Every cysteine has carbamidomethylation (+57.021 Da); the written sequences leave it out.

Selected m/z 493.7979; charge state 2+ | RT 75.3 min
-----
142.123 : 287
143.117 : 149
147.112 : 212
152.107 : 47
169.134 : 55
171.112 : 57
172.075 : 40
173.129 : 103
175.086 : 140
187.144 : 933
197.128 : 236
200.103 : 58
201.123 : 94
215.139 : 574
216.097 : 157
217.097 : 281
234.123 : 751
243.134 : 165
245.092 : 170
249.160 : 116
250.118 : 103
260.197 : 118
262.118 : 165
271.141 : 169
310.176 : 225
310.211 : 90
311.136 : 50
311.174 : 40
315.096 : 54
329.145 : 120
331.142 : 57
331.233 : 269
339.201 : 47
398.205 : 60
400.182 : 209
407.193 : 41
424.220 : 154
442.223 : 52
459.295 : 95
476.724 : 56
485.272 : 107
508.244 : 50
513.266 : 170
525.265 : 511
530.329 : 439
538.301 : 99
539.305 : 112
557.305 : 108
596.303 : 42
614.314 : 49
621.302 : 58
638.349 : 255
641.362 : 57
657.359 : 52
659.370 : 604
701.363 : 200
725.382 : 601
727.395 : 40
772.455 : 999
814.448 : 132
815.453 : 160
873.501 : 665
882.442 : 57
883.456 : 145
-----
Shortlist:
  ITLEAQALK, probability 0.99
PTMs: none
Chemical formula: C44H79N11O14
Precursor mass error: +0.5 ppm
Explained intensity: 51%
Residues the ladder does not order: none
Interpreted peaks:
-----
142.123 : 287 [?]
143.117 : 149 [?]
147.112 : 212 [y1]
152.107 : 47 [?]
169.134 : 55 [?]
171.112 : 57 [?]
172.075 : 40 [?]
173.129 : 103 [?]
175.086 : 140 [?]
187.144 : 933 [a2]
197.128 : 236 [b2-H2O]
200.103 : 58 [internal-AQ]
201.123 : 94 [?]
215.139 : 574 [b2]
216.097 : 157 [?]
217.097 : 281 [?]
234.123 : 751 [?]
243.134 : 165 [internal-LE]
245.092 : 170 [?]
249.160 : 116 [?]
250.118 : 103 [?]
260.197 : 118 [y2]
262.118 : 165 [?]
271.141 : 169 [internal-AQA]
310.176 : 225 [?]
310.211 : 90 [b3-H2O]
311.136 : 50 [internal-EAQ-H2O]
311.174 : 40 [?]
315.096 : 54 [?]
329.145 : 120 [internal-EAQ]
331.142 : 57 [?]
331.233 : 269 [y3]
339.201 : 47 [?]
398.205 : 60 [?]
400.182 : 209 [internal-EAQA]
407.193 : 41 [?]
424.220 : 154 [?]
442.223 : 52 [?]
459.295 : 95 [y4]
476.724 : 56 [?]
485.272 : 107 [?]
508.244 : 50 [?]
513.266 : 170 [?]
525.265 : 511 [?]
530.329 : 439 [y5]
538.301 : 99 [?]
539.305 : 112 [?]
557.305 : 108 [?]
596.303 : 42 [?]
614.314 : 49 [?]
621.302 : 58 [?]
638.349 : 255 [b6-H2O]
641.362 : 57 [y6-H2O]
657.359 : 52 [?]
659.370 : 604 [y6]
701.363 : 200 [?]
725.382 : 601 [?]
727.395 : 40 [b7]
772.455 : 999 [y7]
814.448 : 132 [?]
815.453 : 160 [?]
873.501 : 665 [y8]
882.442 : 57 [?]
883.456 : 145 [?]
-----

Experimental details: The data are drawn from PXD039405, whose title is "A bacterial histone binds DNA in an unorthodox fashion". Conditions of this sample: organism: Bdellovibrio bacteriovorus; material: cells; extract: whole cell extract; method: Q Exactive, HCD, 120 min gradient. The proteins underwent trypsin digestion. Fragmented using HCD.